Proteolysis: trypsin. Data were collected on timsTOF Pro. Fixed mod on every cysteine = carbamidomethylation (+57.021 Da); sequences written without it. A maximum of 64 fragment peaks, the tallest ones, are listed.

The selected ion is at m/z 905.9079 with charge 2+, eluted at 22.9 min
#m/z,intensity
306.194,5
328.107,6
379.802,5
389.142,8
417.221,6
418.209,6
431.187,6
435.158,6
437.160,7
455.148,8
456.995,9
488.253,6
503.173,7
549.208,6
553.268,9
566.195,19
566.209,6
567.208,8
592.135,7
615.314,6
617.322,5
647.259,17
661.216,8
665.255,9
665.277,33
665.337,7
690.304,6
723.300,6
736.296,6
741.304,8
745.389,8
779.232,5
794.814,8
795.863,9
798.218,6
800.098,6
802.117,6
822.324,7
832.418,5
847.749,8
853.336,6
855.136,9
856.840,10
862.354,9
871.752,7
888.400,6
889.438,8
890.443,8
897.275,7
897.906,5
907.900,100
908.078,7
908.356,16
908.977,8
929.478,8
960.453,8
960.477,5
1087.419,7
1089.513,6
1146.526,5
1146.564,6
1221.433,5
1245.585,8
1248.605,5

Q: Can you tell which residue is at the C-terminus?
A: Arginine, symbol R.

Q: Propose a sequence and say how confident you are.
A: GYDTEVGEAGSQLSGGQR
Posterior probability: 99%
Competing matches: none

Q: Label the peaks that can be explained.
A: y(4) 417.22 | b(4) 437.16 | b(5) 566.21 | y(6) 617.32 | b(6)-18 647.26 | b(6) 665.28 | y(7) 745.39 | y(16)^2 795.86 | y(8) 832.42 | y(9) 889.44 | y(9) M+1 890.44 | y(10) 960.48 | y(11) 1089.51 | y(12) 1146.56 | y(13) 1245.59

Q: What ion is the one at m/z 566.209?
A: The identity of the m/z 566.209 peak is b(5): the first 5 residues (GYDTE), charge 1+.

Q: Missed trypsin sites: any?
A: None were missed.

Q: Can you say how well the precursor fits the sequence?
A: Referenced to the computed m/z of 905.9137, the error is -6.5 ppm.